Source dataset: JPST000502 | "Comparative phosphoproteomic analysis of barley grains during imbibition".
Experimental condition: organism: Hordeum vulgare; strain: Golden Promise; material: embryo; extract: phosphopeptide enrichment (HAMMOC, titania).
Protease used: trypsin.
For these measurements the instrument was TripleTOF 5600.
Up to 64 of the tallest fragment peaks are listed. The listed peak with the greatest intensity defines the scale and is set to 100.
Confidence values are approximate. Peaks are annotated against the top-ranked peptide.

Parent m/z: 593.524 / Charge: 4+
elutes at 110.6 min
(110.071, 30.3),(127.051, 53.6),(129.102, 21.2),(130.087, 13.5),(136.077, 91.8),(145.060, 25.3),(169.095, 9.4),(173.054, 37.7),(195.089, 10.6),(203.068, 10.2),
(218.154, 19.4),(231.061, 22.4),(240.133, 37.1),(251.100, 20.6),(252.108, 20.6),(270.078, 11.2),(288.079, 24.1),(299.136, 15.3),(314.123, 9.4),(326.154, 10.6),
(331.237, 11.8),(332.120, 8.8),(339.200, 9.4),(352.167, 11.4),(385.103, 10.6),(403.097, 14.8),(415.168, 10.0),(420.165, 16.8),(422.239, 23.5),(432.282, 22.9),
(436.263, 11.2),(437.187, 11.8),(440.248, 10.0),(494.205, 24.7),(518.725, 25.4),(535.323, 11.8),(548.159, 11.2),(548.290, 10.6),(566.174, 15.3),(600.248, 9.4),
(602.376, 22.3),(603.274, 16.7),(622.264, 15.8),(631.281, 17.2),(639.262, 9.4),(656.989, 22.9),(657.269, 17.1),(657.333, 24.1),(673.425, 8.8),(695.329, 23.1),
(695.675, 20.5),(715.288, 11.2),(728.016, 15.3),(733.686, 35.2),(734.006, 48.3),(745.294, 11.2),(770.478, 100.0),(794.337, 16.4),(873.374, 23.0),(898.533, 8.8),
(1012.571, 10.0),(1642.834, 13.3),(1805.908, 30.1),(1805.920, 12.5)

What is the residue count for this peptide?
Its length is 23 residues.

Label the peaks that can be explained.
218.154  y2 +AK
331.237  y3 +L
432.282  y4 +T
602.376  y6 +AV
673.425  y7 +A
770.478  y8 +P
898.533  y9 +Q
1012.571  y10 +N
1642.834  y17
548.290  y17^3+
1805.908  y18 +Y
656.989  y19^3+ +Y
695.329  y20^3+ +D
733.686  y21^3+ +D
173.054  b2 +GD
288.079  b3 +D
566.174  b5 +DY
129.102  y1-H2O
130.087  y1-NH3
385.103  b4-H2O
548.159  b5-H2O
145.060  a2
169.095  internal PA
195.089  internal GH
203.068  internal DD-CO
231.061  internal DD
240.133  internal PAA
252.108  internal HN
339.200  internal PAAV
437.187  internal QGHN
440.248  internal PAAVT
110.071  imm(H)
136.077  imm(Y)

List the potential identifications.
  GDDDYYGGHGQGHNQPAAVTLAK | almost certain